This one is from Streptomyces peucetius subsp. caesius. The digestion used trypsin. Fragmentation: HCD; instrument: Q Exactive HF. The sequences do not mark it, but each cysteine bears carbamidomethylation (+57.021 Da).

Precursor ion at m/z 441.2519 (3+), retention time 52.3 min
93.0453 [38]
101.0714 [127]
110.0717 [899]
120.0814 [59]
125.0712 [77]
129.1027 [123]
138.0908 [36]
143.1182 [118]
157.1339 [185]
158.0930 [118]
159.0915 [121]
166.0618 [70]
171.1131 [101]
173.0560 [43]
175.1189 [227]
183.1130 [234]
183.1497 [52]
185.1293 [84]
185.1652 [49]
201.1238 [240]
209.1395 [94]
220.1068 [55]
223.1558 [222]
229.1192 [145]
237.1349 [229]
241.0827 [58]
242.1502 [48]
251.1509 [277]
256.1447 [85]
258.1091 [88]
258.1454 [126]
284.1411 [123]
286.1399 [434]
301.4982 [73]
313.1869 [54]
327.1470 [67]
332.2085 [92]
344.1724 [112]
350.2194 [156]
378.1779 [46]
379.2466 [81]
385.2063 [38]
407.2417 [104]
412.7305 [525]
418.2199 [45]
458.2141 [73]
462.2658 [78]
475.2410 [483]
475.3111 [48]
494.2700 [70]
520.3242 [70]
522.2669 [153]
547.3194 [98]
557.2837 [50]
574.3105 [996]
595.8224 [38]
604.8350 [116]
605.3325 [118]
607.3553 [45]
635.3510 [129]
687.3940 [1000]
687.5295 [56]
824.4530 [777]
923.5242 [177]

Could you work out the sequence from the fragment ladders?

For precursor m/z 441.2519 and charge 3+: neutral mass 1320.734 Da.

y series, reading in from the C-terminus, initial value water plus a proton (19.018):
y1 175.1189: +156.1011 = R
y3 418.2199: +243.1010 = a gap, perhaps D + Q, or E + N, or G + W
y4 475.2410: +57.0211 = G
y5 574.3105: +99.0695 = V
y6 687.3940: +113.0835 = L/I
y7 824.4530: +137.0590 = H
y8 923.5242: +99.0712 = V
Subtract the last y ion from the whole peptide (MH+): 398.22 = residues left unassigned

In the b series, reading runs from the N-terminus and begins at a proton (1.007):
b2 229.1192: +228.1119 = a gap, perhaps D + L/I, or E + V, or M + P
b3 286.1399: +57.0207 = G
b? 635.3510: +349.2111 = residues left unassigned

Given the precursor mass, the b ion at 286.1399 and the y ion at 923.5242 break bonds that are 113.08 apart: L/I

From these steps alone: [228.1119 Da]GLVHLVG[243.1010 Da]R. L = Leu or Ile.

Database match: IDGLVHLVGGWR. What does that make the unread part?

228.1119 = ID (calculated 228.111)
243.1010 = GW (calculated 243.101)
Total: 1320.730 Da calculated, 1320.734 Da from the precursor.

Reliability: 0.99
Peak labels:
  687.3940 y6
  574.3105 y5
  110.0717 imm(H)
  824.4530 y7
  412.7305 y7^2+
  475.2410 y4
  286.1399 b3
  251.1509 internal HL
  201.1238 a2
  237.1349 internal VH
  175.1189 y1
  223.1558 internal HL-CO
  923.5242 y8
  350.2194 internal LVH
  229.1192 b2
  635.3510 b6
  258.1454 a3
  159.0915 imm(W)
  158.0930 y1-NH3
  605.3325 y11^2+ isotope
  143.1182 internal GL-CO
  604.8350 y11^2+
  344.1724 y2-NH3
  407.2417 internal GLVH
  171.1131 internal GL
  547.3194 y10^2+
  209.1395 internal VH-CO
  462.2658 y8^2+
  458.2141 y4-NH3
  557.2837 y5-NH3
  418.2199 y3
  607.3553 a6
  173.0560 internal DG
  385.2063 internal DGLV
  595.8224 y11-H2O^2+